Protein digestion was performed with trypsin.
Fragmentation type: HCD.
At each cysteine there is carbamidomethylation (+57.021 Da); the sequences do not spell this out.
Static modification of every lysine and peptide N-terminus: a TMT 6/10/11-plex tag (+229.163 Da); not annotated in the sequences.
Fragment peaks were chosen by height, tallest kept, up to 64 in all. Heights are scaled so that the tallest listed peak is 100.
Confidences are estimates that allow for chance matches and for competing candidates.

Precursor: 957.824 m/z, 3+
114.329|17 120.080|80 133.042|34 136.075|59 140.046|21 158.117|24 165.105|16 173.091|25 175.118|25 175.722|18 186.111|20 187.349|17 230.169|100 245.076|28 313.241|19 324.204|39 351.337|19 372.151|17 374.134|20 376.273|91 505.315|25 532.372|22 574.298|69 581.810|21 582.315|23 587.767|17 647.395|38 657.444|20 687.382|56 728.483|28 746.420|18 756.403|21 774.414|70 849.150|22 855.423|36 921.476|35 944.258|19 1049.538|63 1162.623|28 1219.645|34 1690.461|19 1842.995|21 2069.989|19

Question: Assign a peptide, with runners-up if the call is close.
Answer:
#1 NTEISFQLGVEFDEVTADDRK	firm, 99%

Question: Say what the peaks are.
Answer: 230.169 intact tag, 376.273 y1, 120.080 Imm-F, 774.414 b5, 574.298 b3, 1049.538 b7, 687.382 b4, 324.204 y3^2, 647.395 y3, 855.423 y13^2, 921.476 b6, 1219.645 b9, 1162.623 b8, 245.076 int. DE, 173.091 int. TA, 582.315 y8^2 13C, 532.372 y2, 756.403 b5-H2O, 581.810 y8^2, 746.420 a5

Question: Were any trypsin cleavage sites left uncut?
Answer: The number of missed sites is 1: after R20.

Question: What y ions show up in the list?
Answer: y1, y2, y3, y8 and y13.